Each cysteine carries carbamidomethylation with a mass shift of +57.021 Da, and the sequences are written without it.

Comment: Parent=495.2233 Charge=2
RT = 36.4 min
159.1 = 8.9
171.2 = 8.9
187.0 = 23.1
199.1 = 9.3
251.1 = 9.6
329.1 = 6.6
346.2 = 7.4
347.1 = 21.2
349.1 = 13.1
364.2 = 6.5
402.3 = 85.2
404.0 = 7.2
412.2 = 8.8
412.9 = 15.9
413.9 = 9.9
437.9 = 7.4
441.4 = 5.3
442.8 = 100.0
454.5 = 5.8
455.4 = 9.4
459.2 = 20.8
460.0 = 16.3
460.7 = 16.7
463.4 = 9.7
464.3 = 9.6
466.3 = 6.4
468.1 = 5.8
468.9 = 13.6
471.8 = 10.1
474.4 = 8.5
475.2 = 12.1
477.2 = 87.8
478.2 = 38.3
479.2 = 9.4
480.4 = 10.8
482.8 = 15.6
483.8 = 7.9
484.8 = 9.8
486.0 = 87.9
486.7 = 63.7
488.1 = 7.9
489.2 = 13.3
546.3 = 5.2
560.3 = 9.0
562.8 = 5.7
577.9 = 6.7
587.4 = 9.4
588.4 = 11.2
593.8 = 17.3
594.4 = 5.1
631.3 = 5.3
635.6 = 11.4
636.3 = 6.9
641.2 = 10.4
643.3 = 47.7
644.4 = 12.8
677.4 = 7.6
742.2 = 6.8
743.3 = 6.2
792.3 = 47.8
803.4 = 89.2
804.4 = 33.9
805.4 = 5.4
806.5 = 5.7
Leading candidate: GECFFTTK
Certainty: secure
Other candidates: n/a
PTMs: only the fixed ones
Monoisotopic mass: 988.4324 Da
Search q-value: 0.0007
Neutral mass: 988.432 Da
Residues the ladder does not order: G1-E2, T7-K8
Fragment annotation: y3 349.1 | y5 643.3 | y6 803.4 | y6^2 402.3 | b2 187.0 | b3 347.1 | b5 641.2 | b6 742.2 | b3-H2O 329.1 | a2 159.1 | precursor-H2O^2 486.0 | y5+i 644.4 | y6+i 804.4

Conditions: Protease for the digest: trypsin. How were the ions fragmented? By CID. The fragment scans are low resolution (about ±0.5 m/z).